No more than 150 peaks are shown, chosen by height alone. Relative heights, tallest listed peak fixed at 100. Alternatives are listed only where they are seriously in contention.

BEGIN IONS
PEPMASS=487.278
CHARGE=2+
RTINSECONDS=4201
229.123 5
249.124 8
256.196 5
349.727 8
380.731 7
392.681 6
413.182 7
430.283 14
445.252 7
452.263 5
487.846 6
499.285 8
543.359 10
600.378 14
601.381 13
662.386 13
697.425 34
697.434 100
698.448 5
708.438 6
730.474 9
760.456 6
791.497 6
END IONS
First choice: EFPGLAALR
ID confidence: 0.99
Elemental formula: C45H72N12O12 | Share of listed intensity explained: 51% | Backbone bonds with an ion: 4 of 8 | Residues the ladder does not order: E1-F2, A6-R9
Peaks accounted for: 697.434 (y(7)) | 430.283 (y(4)) | 600.378 (y(6)) | 543.359 (y(5)) | 249.124 (a(2)) | 413.182 (b(4)-H2O)

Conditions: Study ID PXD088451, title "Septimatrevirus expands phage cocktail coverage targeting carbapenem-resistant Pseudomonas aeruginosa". The protease here was trypsin. Note that the instrument was timsTOF HT.